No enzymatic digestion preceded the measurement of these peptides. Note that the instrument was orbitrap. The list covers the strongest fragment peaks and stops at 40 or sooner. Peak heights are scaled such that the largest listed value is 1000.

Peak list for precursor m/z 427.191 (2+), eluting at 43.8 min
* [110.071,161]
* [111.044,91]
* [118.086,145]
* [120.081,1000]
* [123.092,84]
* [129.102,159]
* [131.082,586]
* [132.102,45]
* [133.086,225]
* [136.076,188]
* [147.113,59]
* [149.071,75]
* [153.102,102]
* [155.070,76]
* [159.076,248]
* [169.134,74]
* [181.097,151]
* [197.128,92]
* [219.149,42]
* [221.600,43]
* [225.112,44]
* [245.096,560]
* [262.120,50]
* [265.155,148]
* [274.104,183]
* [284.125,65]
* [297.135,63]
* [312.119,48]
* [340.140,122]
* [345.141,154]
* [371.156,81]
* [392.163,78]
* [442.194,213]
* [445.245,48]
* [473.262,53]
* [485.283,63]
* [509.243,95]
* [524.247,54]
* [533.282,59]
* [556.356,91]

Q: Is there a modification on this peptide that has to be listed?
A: The answer is yes: oxidation on M6.

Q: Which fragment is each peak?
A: y(1) +V = 118.086; y(2) +F = 265.155; y(4) +PM[+15.9949] = 509.243; b(2) +SA = 159.076; b(3) +D = 274.104; b(4) +A = 345.141; b(5) +P = 442.194; y(4)-64 = 445.245; a(2) = 131.082; internal-PM[+15.9949] = 245.096; internal-DAP = 284.125; internal-PM[+15.9949]F = 392.163; immonium F = 120.081

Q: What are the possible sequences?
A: SADAPM[+15.9949]FV
Confidence: confident, 99%

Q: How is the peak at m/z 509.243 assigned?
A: You are looking at y(4) at m/z 509.243, which corresponds to the last 4 residues (PMFV), charge 1+.

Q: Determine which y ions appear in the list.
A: y1, y2 and y4.

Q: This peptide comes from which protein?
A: Glyceraldehyde-3-phosphate dehydrogenase (GAPDH, P04406), residues 125 to 132.

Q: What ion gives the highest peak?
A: That's immonium F at m/z 120.081, in other words the immonium ion of phenylalanine.